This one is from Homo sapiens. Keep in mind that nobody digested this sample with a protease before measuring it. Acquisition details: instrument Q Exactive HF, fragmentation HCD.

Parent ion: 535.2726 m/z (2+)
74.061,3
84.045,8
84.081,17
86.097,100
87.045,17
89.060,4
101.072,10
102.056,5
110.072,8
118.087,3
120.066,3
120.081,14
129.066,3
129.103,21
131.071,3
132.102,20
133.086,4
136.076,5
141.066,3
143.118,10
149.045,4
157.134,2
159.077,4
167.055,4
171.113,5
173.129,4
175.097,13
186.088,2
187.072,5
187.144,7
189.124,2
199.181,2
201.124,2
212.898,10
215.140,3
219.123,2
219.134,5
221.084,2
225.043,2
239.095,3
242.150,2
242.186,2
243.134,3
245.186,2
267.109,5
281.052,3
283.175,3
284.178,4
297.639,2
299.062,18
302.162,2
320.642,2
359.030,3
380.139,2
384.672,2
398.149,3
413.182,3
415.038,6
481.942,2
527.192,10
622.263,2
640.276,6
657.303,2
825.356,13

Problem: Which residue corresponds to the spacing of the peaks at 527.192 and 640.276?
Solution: Subtraction gives 113.084, which matches the residue mass of leucine or isoleucine (L/I) (113.084).

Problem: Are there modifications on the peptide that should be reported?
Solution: Modifications to report: none.

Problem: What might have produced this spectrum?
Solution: HEMEIQGLL, near certain

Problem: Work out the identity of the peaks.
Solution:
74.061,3 ?
84.045,8 immonium E-H2O
84.081,17 ?
86.097,100 immonium L/I
87.045,17 ?
89.060,4 ?
101.072,10 immonium Q
102.056,5 immonium E
110.072,8 immonium H
118.087,3 ?
120.066,3 ?
120.081,14 ?
129.066,3 ?
129.103,21 ?
131.071,3 ?
132.102,20 y1
133.086,4 ?
136.076,5 ?
141.066,3 ?
143.118,10 int GL-CO
149.045,4 ?
157.134,2 ?
159.077,4 ?
167.055,4 ?
171.113,5 int GL
173.129,4 ?
175.097,13 ?
186.088,2 int QG
187.072,5 ?
187.144,7 ?
189.124,2 ?
199.181,2 ?
201.124,2 ?
212.898,10 ?
215.140,3 int EI-CO
219.123,2 ?
219.134,5 ?
221.084,2 ?
225.043,2 ?
239.095,3 ?
242.150,2 int IQ
242.186,2 ?
243.134,3 int EI
245.186,2 y2
267.109,5 b2
281.052,3 ?
283.175,3 ?
284.178,4 ?
297.639,2 ?
299.062,18 ?
302.162,2 ?
320.642,2 b5++
359.030,3 ?
380.139,2 b3-H2O
384.672,2 b6++
398.149,3 b3
413.182,3 b7++
415.038,6 ?
481.942,2 ?
527.192,10 b4
622.263,2 b5-H2O
640.276,6 b5
657.303,2 ?
825.356,13 b7

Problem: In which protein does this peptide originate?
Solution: Myomegalin (PDE4DIP, Q5VU43), residues 641 to 649.